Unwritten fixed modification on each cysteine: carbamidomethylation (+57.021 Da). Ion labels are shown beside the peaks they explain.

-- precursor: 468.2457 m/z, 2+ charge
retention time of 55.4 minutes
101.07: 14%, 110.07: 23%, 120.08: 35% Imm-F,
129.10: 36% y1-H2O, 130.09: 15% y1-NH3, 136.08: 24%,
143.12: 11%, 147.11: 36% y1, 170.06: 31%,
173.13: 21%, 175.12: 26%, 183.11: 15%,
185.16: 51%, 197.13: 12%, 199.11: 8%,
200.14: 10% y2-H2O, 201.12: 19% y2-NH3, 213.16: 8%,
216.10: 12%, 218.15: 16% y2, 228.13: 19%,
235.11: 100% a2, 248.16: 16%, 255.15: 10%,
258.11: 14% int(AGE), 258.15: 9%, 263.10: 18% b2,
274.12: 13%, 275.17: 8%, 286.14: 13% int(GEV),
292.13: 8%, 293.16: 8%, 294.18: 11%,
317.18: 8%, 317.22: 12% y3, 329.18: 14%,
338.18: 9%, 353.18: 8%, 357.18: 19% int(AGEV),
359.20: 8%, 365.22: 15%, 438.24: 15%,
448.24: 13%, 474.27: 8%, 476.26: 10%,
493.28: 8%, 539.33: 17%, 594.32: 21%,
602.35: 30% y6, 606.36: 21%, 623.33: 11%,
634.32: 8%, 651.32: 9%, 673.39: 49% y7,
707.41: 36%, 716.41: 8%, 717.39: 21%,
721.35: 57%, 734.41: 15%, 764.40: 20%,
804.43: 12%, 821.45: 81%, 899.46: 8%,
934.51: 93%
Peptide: DFAGEVVAK - confident
Modifications: none
Chemical formula: C42H66N10O14
Precursor error: +0.9 ppm
Explained intensity: 32%
Cleavages seen: 5 of 8
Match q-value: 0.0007
From protein: Enoyl reductase (ER) domain-containing protein (g.40390, A0A1B6GT26)
Observed mass: 934.477 Da
Order not shown by the fragments: D1-F2, G4-V6

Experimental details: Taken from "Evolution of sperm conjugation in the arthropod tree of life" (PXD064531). Recorded for this sample: organism: Cuerna striata; material: spermatostyles (pooled from several males); extract: SDS-PAGE gel slice, in-gel tryptic digest; fraction: gel slice 2. Protease for the digest: trypsin. Source instrument: Orbitrap Fusion Lumos.